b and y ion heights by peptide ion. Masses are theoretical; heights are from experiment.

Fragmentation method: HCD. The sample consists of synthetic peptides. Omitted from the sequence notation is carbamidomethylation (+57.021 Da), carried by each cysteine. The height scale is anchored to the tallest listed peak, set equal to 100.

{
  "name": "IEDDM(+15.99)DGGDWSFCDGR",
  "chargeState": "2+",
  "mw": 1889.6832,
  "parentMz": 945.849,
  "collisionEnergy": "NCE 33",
  "MZ": [175.12, 243.13, 358.16, 473.19, 849.29],
  "rel": [42, 33, 15, 100, 16],
  "label": ["y1", "b2", "b3", "b4", "b8"]
}

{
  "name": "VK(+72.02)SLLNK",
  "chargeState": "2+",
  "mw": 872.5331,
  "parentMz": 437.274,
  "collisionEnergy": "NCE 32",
  "MZ": [147.11, 261.16, 300.19, 374.24, 387.22, 387.74, 487.32, 500.31, 574.36, 613.39, 727.43, 774.47],
  "rel": [22, 30, 41, 13, 23, 12, 10, 7, 100, 2, 2, 43],
  "label": ["y1", "y2", "b2", "y3", "b3", "y6++", "y4", "b4", "y5", "b5", "b6", "y6"]
}

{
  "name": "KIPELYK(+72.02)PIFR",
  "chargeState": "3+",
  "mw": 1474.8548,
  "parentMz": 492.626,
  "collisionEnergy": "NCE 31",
  "MZ": [175.12, 234.64, 242.19, 266.67, 322.19, 339.24, 366.72, 435.27, 448.26, 468.28, 472.78, 532.32, 581.37, 617.85, 674.39, 732.44, 744.43, 895.50, 944.55, 1008.59, 1137.63, 1234.68],
  "rel": [14, 1, 3, 17, 10, 1, 3, 6, 1, 2, 1, 100, 5, 2, 1, 10, 6, 3, 2, 1, 1, 1],
  "label": ["y1", "b4++", "b2", "y4++", "y2", "b3", "y5++", "y3", "y6++", "b4", "b7++", "y4", "b5", "y9++", "y10++", "y5", "b6", "y6", "b7", "y7", "y8", "y9"]
}

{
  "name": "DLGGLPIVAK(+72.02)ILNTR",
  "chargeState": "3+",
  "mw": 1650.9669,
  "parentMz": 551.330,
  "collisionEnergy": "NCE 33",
  "MZ": [229.12, 343.16, 390.21, 503.29, 598.87, 616.38, 816.49, 887.53, 986.60, 1196.74],
  "rel": [7, 12, 17, 100, 10, 25, 27, 34, 25, 12],
  "label": ["b2", "b4", "y3", "y4", "y10++", "y5", "y6", "y7", "y8", "y10"]
}